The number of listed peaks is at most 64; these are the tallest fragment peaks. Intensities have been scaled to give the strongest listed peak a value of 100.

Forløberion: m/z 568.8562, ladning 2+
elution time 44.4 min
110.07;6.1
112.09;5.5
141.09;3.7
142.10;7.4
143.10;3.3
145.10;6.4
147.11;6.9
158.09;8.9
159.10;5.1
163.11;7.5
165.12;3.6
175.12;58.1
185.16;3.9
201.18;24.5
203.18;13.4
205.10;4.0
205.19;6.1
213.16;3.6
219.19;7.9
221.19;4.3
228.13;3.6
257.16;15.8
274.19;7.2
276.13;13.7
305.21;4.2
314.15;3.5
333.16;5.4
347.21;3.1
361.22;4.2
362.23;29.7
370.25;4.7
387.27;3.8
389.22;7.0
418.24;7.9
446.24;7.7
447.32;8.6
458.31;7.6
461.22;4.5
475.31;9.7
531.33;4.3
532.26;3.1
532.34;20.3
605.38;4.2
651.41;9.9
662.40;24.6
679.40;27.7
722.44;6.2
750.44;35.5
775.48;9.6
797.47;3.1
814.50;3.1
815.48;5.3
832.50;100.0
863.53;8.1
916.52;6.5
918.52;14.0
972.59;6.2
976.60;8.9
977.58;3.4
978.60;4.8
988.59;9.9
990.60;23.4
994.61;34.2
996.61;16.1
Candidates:
  (itraq8)-GIGFAIVR (65%)
  (itraq8)-GLGFAIVR (35%)
These differ only by I and L, which have the same mass.
Marked peaks (best match): R-NH3 immonium (112.09), y1-NH3+ (158.09), y1+ (175.12), y2-NH3+ (257.16), y2+ (274.19), GFA internal (276.13), intact tag (305.21), b1+ (362.23), y3-NH3+ (370.25), y3+ (387.27), IGFA internal (389.22), a2+ (447.32), y4+ (458.31), b2+ (475.31), b3+ (532.34), y5+ (605.38), a4+ (651.41), y6+ (662.40), b4+ (679.40), a5+ (722.44), b5+ (750.44), y7+ (775.48), b6+ (863.53)

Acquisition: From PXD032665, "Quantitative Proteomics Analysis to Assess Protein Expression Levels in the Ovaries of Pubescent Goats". Organism of origin: Capra hircus. Conditions of this sample: strain: Anhui white goat; material: ovary; itraq mix: prepubertal and pubertal ovaries. For digestion, trypsin was used. Acquisition was done on Q Exactive HF.